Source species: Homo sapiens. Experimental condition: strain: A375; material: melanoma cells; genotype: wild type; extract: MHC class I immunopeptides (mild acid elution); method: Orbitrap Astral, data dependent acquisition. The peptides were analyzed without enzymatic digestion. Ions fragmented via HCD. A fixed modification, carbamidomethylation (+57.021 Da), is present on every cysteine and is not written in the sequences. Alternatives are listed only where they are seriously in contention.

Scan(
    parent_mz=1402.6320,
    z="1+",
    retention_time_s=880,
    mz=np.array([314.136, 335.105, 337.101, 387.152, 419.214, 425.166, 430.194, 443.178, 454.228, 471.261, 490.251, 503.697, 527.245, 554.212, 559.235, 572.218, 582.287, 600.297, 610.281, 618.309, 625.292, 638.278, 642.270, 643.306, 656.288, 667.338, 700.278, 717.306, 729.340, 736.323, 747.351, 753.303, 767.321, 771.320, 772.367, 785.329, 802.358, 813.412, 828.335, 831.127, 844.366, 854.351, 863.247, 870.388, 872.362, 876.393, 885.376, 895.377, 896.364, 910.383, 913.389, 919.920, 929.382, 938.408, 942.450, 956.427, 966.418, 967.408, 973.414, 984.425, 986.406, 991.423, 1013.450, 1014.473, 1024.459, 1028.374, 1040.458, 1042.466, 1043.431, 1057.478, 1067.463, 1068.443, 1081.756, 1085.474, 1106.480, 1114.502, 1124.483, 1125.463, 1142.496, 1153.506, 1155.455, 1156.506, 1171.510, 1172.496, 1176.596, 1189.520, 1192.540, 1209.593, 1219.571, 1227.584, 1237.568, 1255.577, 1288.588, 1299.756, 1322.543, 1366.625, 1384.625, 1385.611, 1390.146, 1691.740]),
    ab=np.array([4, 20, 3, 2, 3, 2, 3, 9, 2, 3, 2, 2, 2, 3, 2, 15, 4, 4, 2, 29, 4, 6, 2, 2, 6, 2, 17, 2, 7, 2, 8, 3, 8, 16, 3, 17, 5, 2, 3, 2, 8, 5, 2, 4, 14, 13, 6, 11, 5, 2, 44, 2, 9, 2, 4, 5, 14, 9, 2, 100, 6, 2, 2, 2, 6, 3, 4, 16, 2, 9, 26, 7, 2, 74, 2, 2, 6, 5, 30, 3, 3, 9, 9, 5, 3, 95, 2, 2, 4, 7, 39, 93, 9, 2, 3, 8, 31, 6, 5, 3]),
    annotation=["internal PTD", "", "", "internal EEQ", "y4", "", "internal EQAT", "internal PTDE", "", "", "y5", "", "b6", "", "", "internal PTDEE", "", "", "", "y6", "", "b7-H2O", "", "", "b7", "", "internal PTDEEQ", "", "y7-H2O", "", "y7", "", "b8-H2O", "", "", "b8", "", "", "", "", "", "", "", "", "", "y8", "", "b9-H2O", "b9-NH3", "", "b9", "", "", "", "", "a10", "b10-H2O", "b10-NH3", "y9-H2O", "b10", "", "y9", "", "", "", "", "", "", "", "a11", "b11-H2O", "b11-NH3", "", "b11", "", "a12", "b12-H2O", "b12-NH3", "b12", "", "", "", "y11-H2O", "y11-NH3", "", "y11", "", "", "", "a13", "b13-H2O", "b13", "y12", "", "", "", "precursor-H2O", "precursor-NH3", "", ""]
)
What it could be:
* GGVPTDEEQATGLE (prob. 99%)
PTMs: none
Theoretical neutral mass: 1401.6260 Da
Intensity explained: 77%
Bond coverage: 11 of 13
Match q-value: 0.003
From protein: Cytochrome c oxidase subunit 5B, mitochondrial (COX5B, P10606)
Position in protein: 35-48
Organism: Homo sapiens
Order not shown by the fragments: P4-T5